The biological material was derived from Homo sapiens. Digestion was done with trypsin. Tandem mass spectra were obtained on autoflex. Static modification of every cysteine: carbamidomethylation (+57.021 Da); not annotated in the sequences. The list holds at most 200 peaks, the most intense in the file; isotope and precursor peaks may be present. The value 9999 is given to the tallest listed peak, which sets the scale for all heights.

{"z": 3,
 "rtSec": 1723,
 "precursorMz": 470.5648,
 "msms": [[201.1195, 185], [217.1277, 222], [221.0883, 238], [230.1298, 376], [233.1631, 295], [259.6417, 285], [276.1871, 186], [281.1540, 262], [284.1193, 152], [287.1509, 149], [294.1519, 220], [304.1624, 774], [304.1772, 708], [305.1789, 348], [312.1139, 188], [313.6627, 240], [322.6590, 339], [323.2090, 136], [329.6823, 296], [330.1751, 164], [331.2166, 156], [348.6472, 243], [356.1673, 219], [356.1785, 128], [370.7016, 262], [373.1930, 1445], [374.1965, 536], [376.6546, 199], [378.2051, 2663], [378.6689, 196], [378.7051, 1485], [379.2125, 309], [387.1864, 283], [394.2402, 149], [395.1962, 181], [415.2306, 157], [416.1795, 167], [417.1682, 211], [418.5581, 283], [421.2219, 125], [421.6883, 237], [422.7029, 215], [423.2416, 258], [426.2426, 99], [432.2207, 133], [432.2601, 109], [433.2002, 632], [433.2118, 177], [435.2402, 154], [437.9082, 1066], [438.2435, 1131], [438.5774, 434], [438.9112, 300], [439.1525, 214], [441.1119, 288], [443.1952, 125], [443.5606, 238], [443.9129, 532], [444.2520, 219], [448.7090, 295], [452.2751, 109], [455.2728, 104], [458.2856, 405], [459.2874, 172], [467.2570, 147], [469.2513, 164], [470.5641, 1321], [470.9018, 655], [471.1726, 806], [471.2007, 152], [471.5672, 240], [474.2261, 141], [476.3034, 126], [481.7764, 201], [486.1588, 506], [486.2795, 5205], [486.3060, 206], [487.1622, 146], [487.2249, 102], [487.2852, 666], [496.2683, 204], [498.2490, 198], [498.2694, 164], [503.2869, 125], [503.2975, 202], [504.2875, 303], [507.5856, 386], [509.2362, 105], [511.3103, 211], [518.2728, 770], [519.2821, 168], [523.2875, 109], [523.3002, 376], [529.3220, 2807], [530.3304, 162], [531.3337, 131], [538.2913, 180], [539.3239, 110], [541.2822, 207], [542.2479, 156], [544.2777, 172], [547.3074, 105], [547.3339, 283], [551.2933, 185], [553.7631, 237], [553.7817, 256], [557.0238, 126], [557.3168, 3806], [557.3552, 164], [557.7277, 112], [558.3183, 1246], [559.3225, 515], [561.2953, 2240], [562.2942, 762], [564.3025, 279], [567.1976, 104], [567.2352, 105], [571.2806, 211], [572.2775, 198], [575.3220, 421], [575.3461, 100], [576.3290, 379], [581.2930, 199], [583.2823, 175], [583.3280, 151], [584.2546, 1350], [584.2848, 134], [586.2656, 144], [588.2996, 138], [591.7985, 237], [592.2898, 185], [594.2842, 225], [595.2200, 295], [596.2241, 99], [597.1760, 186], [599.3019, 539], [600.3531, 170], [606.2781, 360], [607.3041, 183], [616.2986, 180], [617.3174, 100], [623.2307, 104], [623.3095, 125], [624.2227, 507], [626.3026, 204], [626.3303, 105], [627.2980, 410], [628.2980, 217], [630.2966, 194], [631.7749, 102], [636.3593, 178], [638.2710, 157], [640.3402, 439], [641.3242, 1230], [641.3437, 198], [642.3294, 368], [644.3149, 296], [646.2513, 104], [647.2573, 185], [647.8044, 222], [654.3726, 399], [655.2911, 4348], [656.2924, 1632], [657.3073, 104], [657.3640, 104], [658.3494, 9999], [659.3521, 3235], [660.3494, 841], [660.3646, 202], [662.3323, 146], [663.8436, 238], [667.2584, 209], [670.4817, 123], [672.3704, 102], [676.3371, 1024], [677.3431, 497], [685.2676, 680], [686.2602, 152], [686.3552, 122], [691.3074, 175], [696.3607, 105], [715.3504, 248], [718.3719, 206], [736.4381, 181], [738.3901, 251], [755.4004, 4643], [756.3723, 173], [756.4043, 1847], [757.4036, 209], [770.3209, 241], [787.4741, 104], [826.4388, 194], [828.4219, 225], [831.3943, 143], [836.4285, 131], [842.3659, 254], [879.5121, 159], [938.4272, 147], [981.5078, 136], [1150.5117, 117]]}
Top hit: RFS[+79.9663]LAPPKEER
Confidence in the match: 0.99
Lower-ranked matches: none found
Modified residues: phosphorylation on S3 | Precursor mass error: -9.8 ppm | Matched intensity: 64% | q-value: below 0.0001 | Protein: Protein Daple (CCDC88C, Q9P219) | Residues: 1885-1895 | Measured neutral mass: 1408.673 Da
Identified fragments: [(276.1871, "a2"), (281.1540, "y4++"), (284.1193, "b4-NH3++"), (287.1509, "b2-NH3"), (304.1624, "y2"), (304.1772, "b2"), (323.2090, "internal-PPK"), (329.6823, "y5++"), (373.1930, "b3-H3PO4"), (374.1965, "b3-H3PO4 13C"), (378.2051, "y6++"), (378.7051, "y6++ 13C"), (387.1864, "internal-KEE"), (394.2402, "internal-APPK"), (416.1795, "y3-NH3"), (433.2002, "y3"), (437.9082, "parent-H3PO4+++"), (438.2435, "parent-H3PO4+++ 13C"), (438.5774, "parent-H3PO4+++ 13C2"), (438.9112, "parent-H3PO4+++ 13C3"), (470.5641, "parent+++"), (470.9018, "parent+++ 13C"), (486.2795, "b4-H3PO4"), (544.2777, "y4-NH3"), (553.7631, "y9++"), (553.7817, "b9++"), (557.3168, "b5-H3PO4"), (558.3183, "b5-H3PO4 13C"), (559.3225, "b5-H3PO4 13C2"), (561.2953, "y4"), (562.2942, "y4 13C"), (567.2352, "b4-NH3"), (581.2930, "internal-PPKEE"), (584.2546, "b4"), (627.2980, "y10++"), (638.2710, "b5-NH3"), (640.3402, "y5-H2O"), (641.3242, "y5-NH3"), (641.3437, "y5-H2O 13C"), (642.3294, "y5-NH3 13C"), (654.3726, "b6-H3PO4"), (655.2911, "b5"), (656.2924, "b5 13C"), (658.3494, "y5"), (659.3521, "y5 13C"), (660.3494, "y5 13C2"), (738.3901, "y6-NH3"), (755.4004, "y6"), (756.4043, "y6 13C"), (757.4036, "y6 13C2"), (826.4388, "y7"), (831.3943, "b7-H2O"), (879.5121, "b8-H3PO4")]